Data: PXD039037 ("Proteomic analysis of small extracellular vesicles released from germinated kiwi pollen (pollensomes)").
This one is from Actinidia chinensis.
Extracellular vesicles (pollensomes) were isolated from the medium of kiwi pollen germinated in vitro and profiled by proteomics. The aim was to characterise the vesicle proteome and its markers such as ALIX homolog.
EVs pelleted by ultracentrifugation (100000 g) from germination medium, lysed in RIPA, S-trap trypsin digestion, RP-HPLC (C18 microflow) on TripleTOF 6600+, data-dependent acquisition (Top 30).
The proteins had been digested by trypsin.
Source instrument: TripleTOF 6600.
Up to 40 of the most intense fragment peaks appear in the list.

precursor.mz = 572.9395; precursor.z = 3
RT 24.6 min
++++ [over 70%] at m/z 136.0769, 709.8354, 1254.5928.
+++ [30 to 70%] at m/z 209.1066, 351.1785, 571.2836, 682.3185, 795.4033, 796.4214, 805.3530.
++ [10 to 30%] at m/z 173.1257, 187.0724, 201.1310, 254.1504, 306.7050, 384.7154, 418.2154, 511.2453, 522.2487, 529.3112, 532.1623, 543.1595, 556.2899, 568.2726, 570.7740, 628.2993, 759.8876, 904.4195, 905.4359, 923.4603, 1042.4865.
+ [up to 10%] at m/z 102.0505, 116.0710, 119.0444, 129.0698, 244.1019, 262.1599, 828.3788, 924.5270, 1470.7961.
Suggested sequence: EGLYNVHVC[+57.0215]APQSDK
ID confidence: 90%
Molecular formula: C73H113N21O25S; Calculated monoisotopic mass: 1715.7937 Da; Bond coverage: 5 of 14; Precursor neutral mass: 1715.797 Da
Peak labels: 136.08 [Imm-Y] | 187.07 [b2] | 351.18 [int NVH] | 570.77 [y10 2+] | 628.30 [y6-NH3] | 805.35 [y7] | 904.42 [y8] | 1254.59 [y11]